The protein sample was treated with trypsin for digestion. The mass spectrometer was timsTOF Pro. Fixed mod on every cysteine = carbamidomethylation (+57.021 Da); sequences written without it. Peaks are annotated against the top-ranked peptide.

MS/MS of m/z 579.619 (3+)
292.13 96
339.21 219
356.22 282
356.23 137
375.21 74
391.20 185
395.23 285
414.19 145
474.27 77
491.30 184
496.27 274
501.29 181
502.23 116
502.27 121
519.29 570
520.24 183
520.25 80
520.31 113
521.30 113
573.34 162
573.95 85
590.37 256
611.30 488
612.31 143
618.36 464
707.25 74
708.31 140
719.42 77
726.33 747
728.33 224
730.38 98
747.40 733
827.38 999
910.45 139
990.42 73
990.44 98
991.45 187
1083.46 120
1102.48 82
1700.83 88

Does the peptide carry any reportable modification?
No.

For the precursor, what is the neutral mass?
Computed: 1735.835 Da. Method: (m/z − 1.00728) × 3.

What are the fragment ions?
y3 +FTK 395.23 | y4 +T 496.27 | y5 +D 611.30 | y6 +D 726.33 | y7 +T 827.38 | y7^2 414.19 | y8 +Y 990.44 | b3 +KVQ 356.23 | b4 +Y 519.29 | b5 +V 618.36 | b6 +E 747.40 | b7 +Y 910.45 | y6-H2O 708.31 | y9-NH3 1102.48 | b4-H2O 501.29 | b4-NH3 502.27 | b6-NH3 730.38 | a4 491.30 | a5 590.37 | p-NH3^3 573.95 | QY internal 292.13 | QYVE internal 520.24

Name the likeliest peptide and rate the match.
KVQYVEYTDDTFTK
P(correct): 99%

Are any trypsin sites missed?
Missed cleavage count: 1; located after K1.

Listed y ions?
y3, y4, y5, y6, y7 and y8.